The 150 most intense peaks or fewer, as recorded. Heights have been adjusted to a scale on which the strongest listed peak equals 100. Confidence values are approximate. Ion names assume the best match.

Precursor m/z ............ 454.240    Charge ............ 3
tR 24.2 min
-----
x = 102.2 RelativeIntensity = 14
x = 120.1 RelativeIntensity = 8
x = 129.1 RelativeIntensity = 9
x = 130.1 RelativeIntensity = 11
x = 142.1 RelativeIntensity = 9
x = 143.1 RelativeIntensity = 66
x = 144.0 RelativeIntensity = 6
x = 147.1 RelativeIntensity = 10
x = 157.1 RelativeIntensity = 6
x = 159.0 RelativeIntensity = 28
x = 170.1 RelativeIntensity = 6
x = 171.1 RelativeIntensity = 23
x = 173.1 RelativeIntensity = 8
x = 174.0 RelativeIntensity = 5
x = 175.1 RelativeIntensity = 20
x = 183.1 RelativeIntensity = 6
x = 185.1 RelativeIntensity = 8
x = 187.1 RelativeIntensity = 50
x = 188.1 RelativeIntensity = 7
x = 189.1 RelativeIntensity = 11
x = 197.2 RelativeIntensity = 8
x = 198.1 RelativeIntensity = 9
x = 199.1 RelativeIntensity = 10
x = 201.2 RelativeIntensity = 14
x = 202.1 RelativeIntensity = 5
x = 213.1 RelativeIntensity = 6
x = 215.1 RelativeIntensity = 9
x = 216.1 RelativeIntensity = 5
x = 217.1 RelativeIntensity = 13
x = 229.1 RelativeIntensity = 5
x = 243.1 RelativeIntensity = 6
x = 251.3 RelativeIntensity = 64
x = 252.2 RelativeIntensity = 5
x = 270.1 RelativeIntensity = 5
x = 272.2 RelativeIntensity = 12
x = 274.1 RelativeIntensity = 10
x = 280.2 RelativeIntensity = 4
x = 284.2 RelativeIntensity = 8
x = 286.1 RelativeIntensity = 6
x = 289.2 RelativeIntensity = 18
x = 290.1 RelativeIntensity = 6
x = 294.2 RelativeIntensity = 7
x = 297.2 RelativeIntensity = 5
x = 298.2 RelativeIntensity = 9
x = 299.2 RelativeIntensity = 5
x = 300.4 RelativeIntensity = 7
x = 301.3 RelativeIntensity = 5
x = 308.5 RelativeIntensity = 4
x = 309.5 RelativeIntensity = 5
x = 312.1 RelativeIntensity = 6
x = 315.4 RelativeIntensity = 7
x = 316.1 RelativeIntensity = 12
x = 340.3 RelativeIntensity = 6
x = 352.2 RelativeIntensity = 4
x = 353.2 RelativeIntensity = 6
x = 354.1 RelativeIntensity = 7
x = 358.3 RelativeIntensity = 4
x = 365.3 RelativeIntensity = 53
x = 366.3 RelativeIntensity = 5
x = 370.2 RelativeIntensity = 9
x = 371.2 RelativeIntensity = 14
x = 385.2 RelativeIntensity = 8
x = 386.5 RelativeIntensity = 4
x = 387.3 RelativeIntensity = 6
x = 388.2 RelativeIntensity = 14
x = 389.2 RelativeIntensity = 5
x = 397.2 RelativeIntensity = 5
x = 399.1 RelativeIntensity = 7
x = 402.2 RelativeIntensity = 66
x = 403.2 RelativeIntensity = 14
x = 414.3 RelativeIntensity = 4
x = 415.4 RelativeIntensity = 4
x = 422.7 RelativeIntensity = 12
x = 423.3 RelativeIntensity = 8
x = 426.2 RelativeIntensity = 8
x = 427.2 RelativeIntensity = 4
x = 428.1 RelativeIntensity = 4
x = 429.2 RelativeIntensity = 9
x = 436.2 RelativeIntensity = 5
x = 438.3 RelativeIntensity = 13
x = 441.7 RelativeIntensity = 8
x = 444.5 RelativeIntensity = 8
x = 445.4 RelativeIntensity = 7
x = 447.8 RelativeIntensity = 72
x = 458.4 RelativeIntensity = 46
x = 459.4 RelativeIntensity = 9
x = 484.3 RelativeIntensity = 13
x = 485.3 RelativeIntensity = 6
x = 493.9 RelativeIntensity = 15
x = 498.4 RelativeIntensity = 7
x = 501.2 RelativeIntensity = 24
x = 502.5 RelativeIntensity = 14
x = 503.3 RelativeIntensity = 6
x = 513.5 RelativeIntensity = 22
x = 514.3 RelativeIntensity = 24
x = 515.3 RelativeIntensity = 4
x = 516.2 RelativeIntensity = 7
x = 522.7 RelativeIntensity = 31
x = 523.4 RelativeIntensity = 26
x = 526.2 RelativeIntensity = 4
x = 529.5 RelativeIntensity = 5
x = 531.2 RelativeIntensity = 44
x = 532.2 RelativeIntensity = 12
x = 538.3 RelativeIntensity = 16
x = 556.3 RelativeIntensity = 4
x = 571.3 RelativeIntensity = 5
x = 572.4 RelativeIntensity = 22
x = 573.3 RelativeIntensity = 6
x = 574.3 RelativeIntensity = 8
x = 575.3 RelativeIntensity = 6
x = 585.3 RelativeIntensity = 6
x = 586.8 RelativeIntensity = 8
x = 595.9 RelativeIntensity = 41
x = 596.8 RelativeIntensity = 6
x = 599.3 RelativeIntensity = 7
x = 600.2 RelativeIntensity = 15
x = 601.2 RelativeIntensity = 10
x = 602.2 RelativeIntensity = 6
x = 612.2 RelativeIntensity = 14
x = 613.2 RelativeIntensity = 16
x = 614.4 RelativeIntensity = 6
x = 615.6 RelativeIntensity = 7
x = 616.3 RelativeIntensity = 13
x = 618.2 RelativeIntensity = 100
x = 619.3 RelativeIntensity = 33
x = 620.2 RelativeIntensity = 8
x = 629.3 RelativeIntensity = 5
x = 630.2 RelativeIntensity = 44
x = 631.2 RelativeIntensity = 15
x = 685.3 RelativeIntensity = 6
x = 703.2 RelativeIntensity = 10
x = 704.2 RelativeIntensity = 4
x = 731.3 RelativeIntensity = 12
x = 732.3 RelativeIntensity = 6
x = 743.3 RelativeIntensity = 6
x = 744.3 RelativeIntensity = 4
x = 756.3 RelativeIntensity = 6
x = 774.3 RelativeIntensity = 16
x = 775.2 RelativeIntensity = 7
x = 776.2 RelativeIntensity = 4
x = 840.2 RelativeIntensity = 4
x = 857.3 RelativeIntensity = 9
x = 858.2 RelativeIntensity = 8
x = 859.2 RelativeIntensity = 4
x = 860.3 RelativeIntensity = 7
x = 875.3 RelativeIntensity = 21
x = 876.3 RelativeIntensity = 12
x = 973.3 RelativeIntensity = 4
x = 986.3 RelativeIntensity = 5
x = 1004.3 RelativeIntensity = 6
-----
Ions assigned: 130.1 y1-NH3+, 147.1 y1+, 187.1 b4++ or y2-NH3+, 189.1 a2+, 199.1 b2-H2O+, 217.1 b2+, 251.3 b5++, 298.2 b3-H2O+, 316.1 b3+, 484.3 b5-NH3+, 501.2 b5+, 523.4 y11++, 616.3 y13++, 629.3 b6+
Proposed sequence: ESVGKQATGEVAGK (prob. 60%); or SQEGVELEKSVR (prob. 20%); or other (prob. 20%)
More than one peptide fits the precursor and some of the fragments.

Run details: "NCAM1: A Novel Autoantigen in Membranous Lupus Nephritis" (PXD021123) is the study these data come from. The sample was taken from Homo sapiens. Experimental condition: material: frozen kidney biopsy tissue; extract: IgG co-immunoprecipitation (protein G beads). The protease used was trypsin. Source instrument: Orbitrap Fusion Lumos. The fragment scans are low resolution (about ±0.5 m/z).